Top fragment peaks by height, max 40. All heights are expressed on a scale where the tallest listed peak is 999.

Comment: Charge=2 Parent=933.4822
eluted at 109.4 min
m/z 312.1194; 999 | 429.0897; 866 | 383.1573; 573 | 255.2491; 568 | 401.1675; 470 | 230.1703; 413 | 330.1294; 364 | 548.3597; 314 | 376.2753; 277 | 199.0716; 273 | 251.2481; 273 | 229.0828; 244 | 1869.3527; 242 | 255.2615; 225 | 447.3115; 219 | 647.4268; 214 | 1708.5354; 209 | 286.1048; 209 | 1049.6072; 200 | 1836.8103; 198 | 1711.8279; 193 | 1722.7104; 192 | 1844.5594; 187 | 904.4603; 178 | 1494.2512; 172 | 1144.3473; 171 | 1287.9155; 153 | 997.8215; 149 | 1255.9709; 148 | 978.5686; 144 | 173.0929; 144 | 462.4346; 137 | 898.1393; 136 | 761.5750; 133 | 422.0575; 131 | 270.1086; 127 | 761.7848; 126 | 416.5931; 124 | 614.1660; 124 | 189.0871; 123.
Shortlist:
1. [Acetyl]-ADTAVDTTATTEVTAK[TMT6plex] (prob. 99%)
Error: +1.6 ppm; Bonds covered: 9 of 15; Protein: Prothymosin alpha-like (A0A3Q2CUS5); Residues the ladder does not order: A1-D2, V5-T8, T10-E12
Identified fragments:
y1 376.2753
y2 447.3115
y3 548.3597
y4 647.4268
y7 978.5686
y8 1049.6072
b2 229.0828
b3 330.1294
b4 401.1675
b3-H2O 312.1194
b4-H2O 383.1573
cleaved tag 230.1703

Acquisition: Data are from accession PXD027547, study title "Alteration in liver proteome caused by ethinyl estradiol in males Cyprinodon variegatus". The sample under study is from Cyprinodon variegatus. Conditions of this sample: run type: fraction series; material: liver; sex: male; TMT mix: 5 ethinyl estradiol 100 ng/L pools and 5 solvent control (DMSO) pools; time: 7 days exposure. The proteins underwent trypsin digestion. Recorded on LTQ Orbitrap Elite.